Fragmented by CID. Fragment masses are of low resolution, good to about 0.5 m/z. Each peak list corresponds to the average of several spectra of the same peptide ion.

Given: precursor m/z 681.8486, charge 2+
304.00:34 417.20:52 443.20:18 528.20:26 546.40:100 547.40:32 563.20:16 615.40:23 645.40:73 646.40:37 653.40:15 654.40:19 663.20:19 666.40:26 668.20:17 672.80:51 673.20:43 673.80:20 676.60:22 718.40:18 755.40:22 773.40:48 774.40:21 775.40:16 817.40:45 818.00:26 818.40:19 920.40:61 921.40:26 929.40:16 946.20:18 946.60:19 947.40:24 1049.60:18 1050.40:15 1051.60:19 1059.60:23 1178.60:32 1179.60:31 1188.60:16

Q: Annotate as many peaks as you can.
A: 546.40 is y4 | 645.40 is y5 | 920.40 is y7 | 417.20 is y3 | 672.80 is p-H2O++ | 773.40 is y6 | 817.40 is b7 | 646.40 is y5 isotope | 304.00 is y2 | 1178.60 is y9 | 547.40 is y4 isotope | 528.20 is y4-H2O | 921.40 is y7 isotope | 1059.60 is b9 | 755.40 is y6-H2O | 774.40 is y6 isotope | 946.60 is b8 | 443.20 is b4 | 1049.60 is y8 | 718.40 is b6 | 929.40 is b8-NH3 | 1188.60 is b10

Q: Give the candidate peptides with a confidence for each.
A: IAEEFQVELER
Certainty: very strong, 99%

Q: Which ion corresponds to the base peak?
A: The ion at m/z 546.40 is y4, corresponding to the last 4 residues (ELER), charge 1+.

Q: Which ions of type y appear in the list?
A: y2, y3, y4, y5, y6, y7, y8 and y9.

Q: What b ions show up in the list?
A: b4, b6, b7, b8, b9 and b10.